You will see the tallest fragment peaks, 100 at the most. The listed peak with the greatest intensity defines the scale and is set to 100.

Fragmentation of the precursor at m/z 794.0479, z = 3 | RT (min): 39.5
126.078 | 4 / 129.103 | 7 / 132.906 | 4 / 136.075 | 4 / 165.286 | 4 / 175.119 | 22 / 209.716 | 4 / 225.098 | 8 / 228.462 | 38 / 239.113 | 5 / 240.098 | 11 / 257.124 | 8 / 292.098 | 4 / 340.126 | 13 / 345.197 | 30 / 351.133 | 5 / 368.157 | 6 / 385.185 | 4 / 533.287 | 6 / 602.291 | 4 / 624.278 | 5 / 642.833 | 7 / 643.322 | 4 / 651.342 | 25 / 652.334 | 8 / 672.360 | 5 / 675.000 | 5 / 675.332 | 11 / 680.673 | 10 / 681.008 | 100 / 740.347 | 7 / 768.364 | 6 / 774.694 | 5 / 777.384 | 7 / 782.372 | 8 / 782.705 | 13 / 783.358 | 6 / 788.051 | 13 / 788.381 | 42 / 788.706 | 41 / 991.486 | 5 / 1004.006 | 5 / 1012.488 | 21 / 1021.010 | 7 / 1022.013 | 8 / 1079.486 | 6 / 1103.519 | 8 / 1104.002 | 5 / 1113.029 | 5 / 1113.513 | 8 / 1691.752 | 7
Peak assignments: y1 (175.119) | y4 (533.287) | y5++ (345.197) | y10++ (651.342) | y16++ (1021.010) | y16+++ (681.008) | b2 (225.098) | b3 (340.126) | b14 (1691.752) | b18++ (1103.519) | y5-NH3 (672.360) | y10-NH3++ (642.833) | y16-NH3++ (1012.488) | y18-H2O++ (1113.029) | y18-NH3++ (1113.513) | prec-H2O+++ (788.051) | prec-NH3+++ (788.381) | int QQQ (385.185) | int PWGRQD (740.347)
Call: HSDPWGRQDQQQLDRPFNR - strong, 90%
Modifications: none; Chemical formula: C101H150N36O32; Theoretical neutral mass: 2379.1217 Da; Precursor error: +0.1 ppm; Bonds covered: 6 of 18; Precursor neutral mass: 2379.122 Da

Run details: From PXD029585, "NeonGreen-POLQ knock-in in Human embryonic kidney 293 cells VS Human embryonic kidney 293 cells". In terms of species, the sample is from Homo sapiens. Recorded for this sample: strain: HEK-293T; material: nuclear extract; extract: mNeonGreen-Trap immunoprecipitation. The protease used was trypsin. Data were collected with HCD fragmentation on Orbitrap Exploris 480.